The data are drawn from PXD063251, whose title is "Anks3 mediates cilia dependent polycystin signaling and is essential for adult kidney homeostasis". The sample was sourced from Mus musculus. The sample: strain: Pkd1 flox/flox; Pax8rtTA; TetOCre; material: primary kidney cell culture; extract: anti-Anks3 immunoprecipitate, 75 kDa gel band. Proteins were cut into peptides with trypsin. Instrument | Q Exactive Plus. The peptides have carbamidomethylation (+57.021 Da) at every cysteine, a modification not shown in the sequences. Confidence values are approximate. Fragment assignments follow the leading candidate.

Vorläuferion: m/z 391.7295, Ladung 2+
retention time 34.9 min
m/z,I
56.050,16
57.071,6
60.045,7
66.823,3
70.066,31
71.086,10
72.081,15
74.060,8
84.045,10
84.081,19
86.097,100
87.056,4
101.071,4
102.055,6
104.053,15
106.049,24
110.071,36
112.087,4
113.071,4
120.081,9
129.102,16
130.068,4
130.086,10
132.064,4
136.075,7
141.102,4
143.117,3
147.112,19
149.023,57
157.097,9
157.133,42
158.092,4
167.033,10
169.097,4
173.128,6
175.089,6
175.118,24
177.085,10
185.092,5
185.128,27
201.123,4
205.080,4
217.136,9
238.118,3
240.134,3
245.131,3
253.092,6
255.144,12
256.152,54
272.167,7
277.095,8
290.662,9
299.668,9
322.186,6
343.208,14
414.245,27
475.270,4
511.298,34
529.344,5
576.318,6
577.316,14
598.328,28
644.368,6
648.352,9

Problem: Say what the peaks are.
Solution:
175.12,y1 +R
272.17,y2 +P
343.21,y3 +A
414.25,y4 +A
256.15,y5(2+) +P
598.33,y6 +S
299.67,y6(2+)
185.13,b2 +AL
158.09,y1-17
255.14,y2-17
290.66,y6-18(2+)
157.13,a2
141.10,internal PA-28
157.10,internal SP-28
169.10,internal PA
173.13,internal LS-28
185.09,internal SP
201.12,internal LS
240.13,internal PAA
60.05,S immonium
70.07,P immonium
86.10,L/I immonium
112.09,R-17 immonium

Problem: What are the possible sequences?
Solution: {"ALSPAAPR": 0.99}

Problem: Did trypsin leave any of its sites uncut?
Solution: Count: 0.

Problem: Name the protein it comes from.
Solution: GAS2-like protein 1 (Gas2l1, Q8JZP9), residues 480 to 487.

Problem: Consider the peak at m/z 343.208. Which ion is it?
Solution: mz=343.208; ion=y3; description=the last 3 residues (APR), charge 1+